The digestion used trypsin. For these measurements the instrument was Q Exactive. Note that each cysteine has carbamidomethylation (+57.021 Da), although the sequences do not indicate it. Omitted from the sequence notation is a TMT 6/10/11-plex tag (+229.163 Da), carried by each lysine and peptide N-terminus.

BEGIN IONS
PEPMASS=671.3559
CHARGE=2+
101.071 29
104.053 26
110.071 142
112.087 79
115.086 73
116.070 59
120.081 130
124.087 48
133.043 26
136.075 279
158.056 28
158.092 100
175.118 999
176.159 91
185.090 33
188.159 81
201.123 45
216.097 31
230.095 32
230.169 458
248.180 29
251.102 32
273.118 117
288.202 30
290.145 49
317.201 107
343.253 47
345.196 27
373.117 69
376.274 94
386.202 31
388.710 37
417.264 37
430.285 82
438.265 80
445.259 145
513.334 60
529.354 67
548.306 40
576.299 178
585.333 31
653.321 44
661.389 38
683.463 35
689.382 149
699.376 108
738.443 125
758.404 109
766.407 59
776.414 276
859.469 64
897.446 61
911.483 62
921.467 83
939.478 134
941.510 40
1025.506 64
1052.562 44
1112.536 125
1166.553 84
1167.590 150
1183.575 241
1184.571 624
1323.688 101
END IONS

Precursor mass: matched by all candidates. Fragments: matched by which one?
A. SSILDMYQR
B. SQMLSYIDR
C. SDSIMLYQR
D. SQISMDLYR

B fits best. A count of matched b and y ions gives 4 for A, 14 for B, 4 for C and 7 for D.

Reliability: high
Fragment annotation: 175.118 [y1], 290.145 [y2], 653.321 [y5], 766.407 [y6], 897.446 [y7], 1025.506 [y8], 317.201 [b1], 445.259 [b2], 576.299 [b3], 689.382 [b4], 776.414 [b5], 939.478 [b6], 1052.562 [b7], 1167.590 [b8], 158.092 [y1-NH3], 273.118 [y2-NH3], 386.202 [y3-NH3], 758.404 [b5-H2O], 921.467 [b6-H2O], 417.264 [a2], 548.306 [a3], 661.389 [a4], 911.483 [a6], 201.123 [int. LS], 251.102 [int. SY], 101.071 [Q immonium], 104.053 [M immonium], 112.087 [R-NH3 immonium], 136.075 [Y immonium], 230.169 [tag ion]